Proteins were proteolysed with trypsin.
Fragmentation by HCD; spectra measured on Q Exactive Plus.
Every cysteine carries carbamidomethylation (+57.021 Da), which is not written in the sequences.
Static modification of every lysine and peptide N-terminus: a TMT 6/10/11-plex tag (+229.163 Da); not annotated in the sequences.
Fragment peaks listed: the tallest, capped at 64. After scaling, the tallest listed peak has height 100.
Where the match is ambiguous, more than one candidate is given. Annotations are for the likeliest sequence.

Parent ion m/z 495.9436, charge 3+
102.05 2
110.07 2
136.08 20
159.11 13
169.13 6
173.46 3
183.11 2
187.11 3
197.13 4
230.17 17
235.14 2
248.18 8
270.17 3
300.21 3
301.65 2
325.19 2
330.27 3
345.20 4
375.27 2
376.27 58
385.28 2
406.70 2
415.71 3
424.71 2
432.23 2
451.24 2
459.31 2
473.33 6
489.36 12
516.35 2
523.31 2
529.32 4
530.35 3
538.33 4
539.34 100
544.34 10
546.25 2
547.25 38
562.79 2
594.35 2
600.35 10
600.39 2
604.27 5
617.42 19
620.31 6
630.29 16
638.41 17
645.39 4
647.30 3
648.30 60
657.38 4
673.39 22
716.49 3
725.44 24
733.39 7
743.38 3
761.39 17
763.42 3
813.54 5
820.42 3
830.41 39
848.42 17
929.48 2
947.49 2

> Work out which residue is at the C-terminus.
K, lysine.

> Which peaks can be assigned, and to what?
immonium Y 136.08
internal SV-CO 159.11
internal SV 187.11
cleaved tag 230.17
y2^2+ 270.17
b1 345.20
y1 376.27
b2 432.23
y2 539.34
b3 547.25
a4 620.31
b4-H2O 630.29
y3 638.41
b4 648.30
y4 725.44
a5 733.39
b5-H2O 743.38
b5 761.39
a6 820.42
b6-H2O 830.41
b6 848.42
b7-H2O 929.48
b7 947.49

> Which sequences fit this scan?
* DSDTLSVYK (99%)

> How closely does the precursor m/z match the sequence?
We calculate m/z 495.9449, so the error is -2.6 ppm.

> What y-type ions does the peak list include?
y1, y2, y3 and y4.

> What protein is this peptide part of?
Ubiquitin-like protein (CTHT_0058630, G0SCW7, Chaetomium thermophilum), residues 69 to 77.